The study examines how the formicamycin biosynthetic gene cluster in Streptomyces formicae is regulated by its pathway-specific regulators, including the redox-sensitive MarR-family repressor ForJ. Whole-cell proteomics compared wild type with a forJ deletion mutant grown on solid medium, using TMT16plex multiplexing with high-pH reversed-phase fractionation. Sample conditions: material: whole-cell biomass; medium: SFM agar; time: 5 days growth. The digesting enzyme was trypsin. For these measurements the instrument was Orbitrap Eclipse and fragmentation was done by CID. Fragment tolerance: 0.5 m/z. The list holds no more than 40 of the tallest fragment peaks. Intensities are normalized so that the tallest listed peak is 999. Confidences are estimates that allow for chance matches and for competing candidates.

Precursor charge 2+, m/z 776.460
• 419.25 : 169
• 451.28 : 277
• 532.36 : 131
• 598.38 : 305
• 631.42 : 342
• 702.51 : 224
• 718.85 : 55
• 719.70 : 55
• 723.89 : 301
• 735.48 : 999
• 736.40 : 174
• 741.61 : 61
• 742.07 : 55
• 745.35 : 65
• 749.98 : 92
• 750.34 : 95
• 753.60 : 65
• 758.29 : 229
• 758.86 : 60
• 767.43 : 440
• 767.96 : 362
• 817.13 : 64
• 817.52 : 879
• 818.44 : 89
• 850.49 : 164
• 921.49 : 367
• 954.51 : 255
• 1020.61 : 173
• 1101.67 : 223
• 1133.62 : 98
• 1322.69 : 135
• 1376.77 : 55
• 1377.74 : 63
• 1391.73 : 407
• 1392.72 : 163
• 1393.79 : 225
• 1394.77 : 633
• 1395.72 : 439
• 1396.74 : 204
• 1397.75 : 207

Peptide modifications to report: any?
Yes, this peptide carries a TMTpro tag on the N-terminus and a TMTpro tag on K8.

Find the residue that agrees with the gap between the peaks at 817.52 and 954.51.
Taking the difference yields 136.99, in agreement with histidine (H), residue mass 137.06.

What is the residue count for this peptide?
Number of residues: 8.

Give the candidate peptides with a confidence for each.
* (tmtpro)-NLVADHFK(tmtpro): very high

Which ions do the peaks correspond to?
419.25: b1 | 451.28: y1 | 532.36: b2 | 598.38: y2 | 631.42: b3 | 702.51: b4 | 735.48: y3 | 736.40: y3 isotope | 767.43: parent-H2O^2+ | 817.52: b5 | 818.44: b5 isotope | 850.49: y4 | 921.49: y5 | 954.51: b6 | 1020.61: y6 | 1101.67: b7 | 1133.62: y7

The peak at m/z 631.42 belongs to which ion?
It is b3 at m/z 631.42: the first 3 residues (NLV), charge 1+.

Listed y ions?
y1, y2, y3, y4, y5, y6 and y7.